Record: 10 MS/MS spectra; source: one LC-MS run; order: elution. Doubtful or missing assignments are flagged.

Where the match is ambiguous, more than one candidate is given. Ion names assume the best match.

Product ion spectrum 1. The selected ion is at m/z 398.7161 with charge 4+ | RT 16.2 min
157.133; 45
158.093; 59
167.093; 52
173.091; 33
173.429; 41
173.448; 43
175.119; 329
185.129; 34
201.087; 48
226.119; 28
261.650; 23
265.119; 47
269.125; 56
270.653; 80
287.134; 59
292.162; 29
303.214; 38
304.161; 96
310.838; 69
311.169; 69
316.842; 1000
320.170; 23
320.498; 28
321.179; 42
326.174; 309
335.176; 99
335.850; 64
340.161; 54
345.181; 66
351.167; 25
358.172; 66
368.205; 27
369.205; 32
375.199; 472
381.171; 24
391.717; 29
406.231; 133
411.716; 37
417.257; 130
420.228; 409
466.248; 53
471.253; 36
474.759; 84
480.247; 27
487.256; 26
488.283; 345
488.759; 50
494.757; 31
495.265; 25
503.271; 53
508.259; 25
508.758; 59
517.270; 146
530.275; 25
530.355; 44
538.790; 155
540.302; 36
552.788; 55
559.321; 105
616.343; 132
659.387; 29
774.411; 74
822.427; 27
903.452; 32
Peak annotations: 175.119 (y1 +R) | 304.161 (y2 +E) | 375.199 (y3 +A) | 488.283 (y4 +L) | 559.321 (y5 +A) | 616.343 (y6 +G) | 540.302 (b5) | 270.653 (b5(2+)) | 335.176 (b6(2+) +E) | 391.717 (b7(2+) +I) | 420.228 (b8(2+) +G) | 488.759 (b9(2+) +H) | 326.174 (b9(3+)) | 517.270 (b10(2+) +G) | 345.181 (b10(3+)) | 552.788 (b11(2+) +A) | 158.093 (y1-NH3) | 287.134 (y2-NH3) | 358.172 (y3-NH3) | 471.253 (y4-NH3) | 261.650 (b5-H2O(2+)) | 822.427 (b8-NH3) | 411.716 (b8-NH3(2+)) | 480.247 (b9-NH3(2+)) | 508.259 (b10-H2O(2+)) | 508.758 (b10-NH3(2+)) | 157.133 (int AL-CO) | 173.091 (int AE-CO) | 185.129 (int AL) | 201.087 (int AE)
Leading candidate: GP(ox)GRREIGHGALAER, 65%; other, 35%

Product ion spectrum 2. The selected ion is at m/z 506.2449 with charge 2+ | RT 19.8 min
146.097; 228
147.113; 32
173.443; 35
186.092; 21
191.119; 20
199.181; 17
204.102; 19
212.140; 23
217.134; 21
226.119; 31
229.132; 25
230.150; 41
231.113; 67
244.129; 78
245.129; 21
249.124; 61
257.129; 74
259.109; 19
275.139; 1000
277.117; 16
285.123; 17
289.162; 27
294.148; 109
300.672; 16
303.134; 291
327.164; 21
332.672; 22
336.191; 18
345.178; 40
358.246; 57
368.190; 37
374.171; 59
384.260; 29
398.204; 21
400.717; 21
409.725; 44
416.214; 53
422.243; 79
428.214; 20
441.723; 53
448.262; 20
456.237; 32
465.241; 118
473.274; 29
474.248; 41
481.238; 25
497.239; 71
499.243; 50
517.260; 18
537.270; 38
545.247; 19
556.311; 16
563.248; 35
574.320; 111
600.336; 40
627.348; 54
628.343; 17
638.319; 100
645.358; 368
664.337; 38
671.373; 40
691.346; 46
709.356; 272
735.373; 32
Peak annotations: no ion series assigned
Leading candidate: unidentified

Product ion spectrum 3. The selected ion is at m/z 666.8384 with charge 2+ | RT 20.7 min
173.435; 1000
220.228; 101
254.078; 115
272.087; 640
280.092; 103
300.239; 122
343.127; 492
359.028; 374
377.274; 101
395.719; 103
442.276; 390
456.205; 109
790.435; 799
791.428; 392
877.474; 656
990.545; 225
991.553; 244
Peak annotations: 442.276 (y4) | 790.435 (y7 +PNH) | 395.719 (y7(2+)) | 877.474 (y8 +S) | 990.545 (y9 +L) | 272.087 (b2 +(ac)-DN) | 343.127 (b3 +A) | 456.205 (b4 +L) | 254.078 (b2-H2O) | 991.553 (y9 iso1)
Leading candidate: (ac)-DNALSPNHPVAR, 35%; other, 65%

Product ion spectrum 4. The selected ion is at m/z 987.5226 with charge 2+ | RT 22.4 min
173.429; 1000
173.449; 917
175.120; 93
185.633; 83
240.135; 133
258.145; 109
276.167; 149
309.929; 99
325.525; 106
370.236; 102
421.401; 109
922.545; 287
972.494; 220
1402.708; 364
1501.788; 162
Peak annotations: 175.120 (y1 +R) | 276.167 (y2 +T) | 972.494 (y7) | 1402.708 (y11) | 1501.788 (y12 +V) | 258.145 (b2 +KE) | 240.135 (b2-H2O)
Leading candidate: KELTVSNTKQYYIETR isolated at M+1, 90%
Formula: C87H141N23O29; Theoretical neutral mass: 1972.0266 Da; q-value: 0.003; Protein match: ATP-dependent RNA helicase CshA (CD630_07610, Q189V7); Residues: 211-226; Species: Clostridioides difficile; Residues the ladder does not order: K1-E2, L3-T4, S6-K9, Q10-E14

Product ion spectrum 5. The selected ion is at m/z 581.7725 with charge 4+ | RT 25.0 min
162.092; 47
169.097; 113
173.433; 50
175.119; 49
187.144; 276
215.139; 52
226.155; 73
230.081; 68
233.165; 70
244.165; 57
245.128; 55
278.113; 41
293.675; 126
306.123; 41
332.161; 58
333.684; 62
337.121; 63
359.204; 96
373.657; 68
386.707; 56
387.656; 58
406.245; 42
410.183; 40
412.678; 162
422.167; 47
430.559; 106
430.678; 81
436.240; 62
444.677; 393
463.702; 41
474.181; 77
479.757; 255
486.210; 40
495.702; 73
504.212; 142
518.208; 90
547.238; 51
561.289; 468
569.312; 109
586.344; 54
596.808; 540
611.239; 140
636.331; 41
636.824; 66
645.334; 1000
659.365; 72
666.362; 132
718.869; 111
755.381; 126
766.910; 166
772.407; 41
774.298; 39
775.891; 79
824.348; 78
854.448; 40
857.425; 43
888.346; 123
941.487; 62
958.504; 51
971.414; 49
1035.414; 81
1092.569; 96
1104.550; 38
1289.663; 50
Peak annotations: 175.119 (y1 +R) | 359.204 (y3 +PS) | 586.344 (y5 +AR) | 293.675 (y5(2+)) | 772.407 (y7 +GE) | 386.707 (y7(2+)) | 436.240 (y8(2+) +V) | 958.504 (y9 +S) | 479.757 (y9(2+)) | 561.289 (y10(2+) +Y) | 596.808 (y11(2+) +A) | 1289.663 (y12 +P) | 645.334 (y12(2+)) | 430.559 (y12(3+)) | 718.869 (y13(2+) +F) | 775.891 (y14(2+) +N) | 857.425 (y15(2+) +Y) | 337.121 (b2 +(+26)-YM(ox)) | 474.181 (b3 +H) | 611.239 (b4 +H) | 306.123 (b4(2+)) | 774.298 (b5 +Y) | 387.656 (b5(2+)) | 888.346 (b6 +N) | 444.677 (b6(2+)) | 1035.414 (b7 +F) | 518.208 (b7(2+)) | 569.312 (y5-NH3) | 755.381 (y7-NH3) | 854.448 (y8-NH3) | 941.487 (y9-NH3) | 1104.550 (y10-NH3) | 636.331 (y12-H2O(2+)) | 636.824 (y12-NH3(2+)) | 410.183 (b3-CH4SO) | 547.238 (b4-CH4SO) | 824.348 (b6-CH4SO) | 971.414 (b7-CH4SO) | 162.092 (a1) | 169.097 (int PA) | 245.128 (int FP) | 278.113 (int YN) | 332.161 (int PAY)
Leading candidate: (+26)-YM(ox)HHYNFPAYSVGEARPSR, 85%; other, 15%
Theoretical neutral mass: 2323.0593 Da; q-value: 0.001; Protein match: Polyribonucleotide nucleotidyltransferase (pnp, Q18BI4); Residues: 378-396; Species: Clostridioides difficile; Residues the ladder does not order: Y1-M2, G13-E14, A15-R16, P17-S18

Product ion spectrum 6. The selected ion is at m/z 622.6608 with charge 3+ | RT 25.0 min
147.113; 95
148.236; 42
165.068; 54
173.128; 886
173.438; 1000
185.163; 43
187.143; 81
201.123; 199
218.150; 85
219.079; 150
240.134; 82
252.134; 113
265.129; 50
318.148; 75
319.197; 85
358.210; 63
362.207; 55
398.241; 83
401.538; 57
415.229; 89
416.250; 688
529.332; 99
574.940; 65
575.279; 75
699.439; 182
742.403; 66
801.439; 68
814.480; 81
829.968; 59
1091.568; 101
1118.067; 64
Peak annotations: 147.113 (y1 +K) | 218.150 (y2 +A) | 319.197 (y3 +T) | 416.250 (y4 +P) | 529.332 (y5 +I) | 699.439 (y7 +GI) | 814.480 (y8 +N(deam)) | 1091.568 (y10 +YN) | 201.123 (b2 +TV) | 398.241 (y4-H2O) | 173.128 (a2) | 219.079 (int AM(ox)) | 318.148 (int VAM(ox))
Leading candidate: TVAM(ox)VEKYNN(deam)GIIPTAK, 85%; TVAM(ox)VEKYN(deam)NGIIPTAK, 5%
Formula: C82H136N20O27S; Theoretical neutral mass: 1864.9605 Da; Protein match: Methionine--tRNA ligase (metG, Q181D9); Residues: 361-377; Species: Clostridioides difficile; Residues the ladder does not order: T1-V2, A3-K7, Y8-N9, G11-I12

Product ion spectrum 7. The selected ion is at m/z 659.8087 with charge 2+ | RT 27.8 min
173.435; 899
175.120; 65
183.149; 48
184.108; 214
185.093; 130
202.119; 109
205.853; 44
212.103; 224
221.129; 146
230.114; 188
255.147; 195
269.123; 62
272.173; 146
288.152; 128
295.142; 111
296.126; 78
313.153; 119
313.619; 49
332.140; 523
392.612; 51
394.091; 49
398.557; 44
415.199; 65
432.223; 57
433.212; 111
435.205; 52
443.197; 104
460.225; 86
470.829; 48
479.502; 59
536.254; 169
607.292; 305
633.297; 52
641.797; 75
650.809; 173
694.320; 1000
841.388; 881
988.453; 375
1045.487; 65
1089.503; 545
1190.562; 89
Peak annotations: 175.120 (y1 +R) | 272.173 (y2 +P) | 435.205 (y3 +M(diox)) | 536.254 (y4 +T) | 607.292 (y5 +A) | 694.320 (y6 +S) | 841.388 (y7 +F) | 988.453 (y8 +F) | 1089.503 (y9 +T) | 1190.562 (y10 +T) | 230.114 (b2 +QT) | 255.147 (y2-NH3) | 295.142 (y5-H2O(2+)) | 212.103 (b2-H2O) | 313.153 (b3-H2O) | 460.225 (b4-H2O) | 202.119 (a2) | 650.809 (prec-H2O(2+))
Leading candidate: QTTFFSATM(diox)PR, 90%
Formula: C57H87N15O19S; Theoretical neutral mass: 1317.6023 Da; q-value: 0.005; Protein match: ATP-dependent RNA helicase CshA (CD630_07610, Q189V7); Residues: 180-190; Species: Clostridioides difficile; Residues the ladder does not order: none

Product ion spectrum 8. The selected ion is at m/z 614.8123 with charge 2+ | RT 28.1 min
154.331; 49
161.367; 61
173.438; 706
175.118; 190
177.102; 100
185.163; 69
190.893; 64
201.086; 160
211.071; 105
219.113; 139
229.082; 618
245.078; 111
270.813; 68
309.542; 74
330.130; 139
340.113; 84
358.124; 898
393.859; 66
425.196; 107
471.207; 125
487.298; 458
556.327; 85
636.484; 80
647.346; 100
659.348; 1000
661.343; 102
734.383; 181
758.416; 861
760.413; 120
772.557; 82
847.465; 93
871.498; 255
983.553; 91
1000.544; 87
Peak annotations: 175.118 (y1 +R) | 487.298 (y4 +LQA) | 659.348 (y6 +GD) | 758.416 (y7 +V) | 871.498 (y8 +L) | 1000.544 (y9 +E) | 229.082 (b2 +(ac)-AD) | 358.124 (b3 +E) | 471.207 (b4 +L) | 211.071 (b2-H2O) | 340.113 (b3-H2O) | 201.086 (a2) | 330.130 (a3) | 245.078 (int DE)
Leading candidate: (ac)-ADELVGDLQAR, 85%; other, 15%
Formula: C51H85N15O20; Theoretical neutral mass: 1227.6095 Da; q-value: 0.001; Protein match: ATP-dependent RNA helicase CshA (CD630_07610, Q189V7); Residues: 256-266; Species: Clostridioides difficile; Residues the ladder does not order: A1-D2, G6-D7, L8-A10

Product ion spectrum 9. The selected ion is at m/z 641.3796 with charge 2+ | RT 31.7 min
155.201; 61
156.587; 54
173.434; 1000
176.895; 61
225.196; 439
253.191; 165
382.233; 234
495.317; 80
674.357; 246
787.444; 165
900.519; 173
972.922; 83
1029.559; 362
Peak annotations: 674.357 (y6) | 787.444 (y7 +L) | 900.519 (y8 +I) | 1029.559 (y9 +E) | 253.191 (b2 +(+26)-II) | 382.233 (b3 +E) | 495.317 (b4 +I) | 225.196 (a2)
Leading candidate: (+26)-IIEILGQKGER, 30%; other, 70%

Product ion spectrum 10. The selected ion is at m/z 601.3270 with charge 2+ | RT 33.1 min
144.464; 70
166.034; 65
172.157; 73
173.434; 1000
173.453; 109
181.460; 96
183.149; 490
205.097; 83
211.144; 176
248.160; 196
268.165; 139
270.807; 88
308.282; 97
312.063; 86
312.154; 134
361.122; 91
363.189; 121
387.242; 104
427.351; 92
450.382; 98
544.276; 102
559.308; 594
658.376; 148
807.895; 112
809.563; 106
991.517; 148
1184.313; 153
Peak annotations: 248.160 (y2 +TK) | 363.189 (y3 +D) | 559.308 (y5 +PV) | 658.376 (y6 +V) | 991.517 (y9 +GFE) | 211.144 (b2 +(+26)-LA) | 268.165 (b3 +G) | 544.276 (b5 +FE) | 183.149 (a2) | 205.097 (int GF) | 312.154 (int PVD)
Leading candidate: (+26)-LAGFEVPVDTK, 85%; other, 15%
Theoretical neutral mass: 1200.6390 Da; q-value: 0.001; Protein match: Aldehyde-alcohol dehydrogenase (adhE1, Q184F6); Residues: 310-320; Species: Clostridioides difficile; Residues the ladder does not order: L1-A2, F4-E5, P7-V8, T10-K11

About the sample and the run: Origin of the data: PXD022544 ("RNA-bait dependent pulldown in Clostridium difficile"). The sample material stems from Clostridioides difficile 630. Bait RNAs coupled to adaptor-biotin streptavidin Dynabeads M-270; lysate applied, washed, eluted with LDS sample buffer; LC-MS/MS on Orbitrap Fusion. Experimental condition: strain: 630; material: cell lysate; extract: RNA-bait pull-down eluate (streptavidin beads). Enzyme: trypsin. Measured on Orbitrap Fusion (HCD).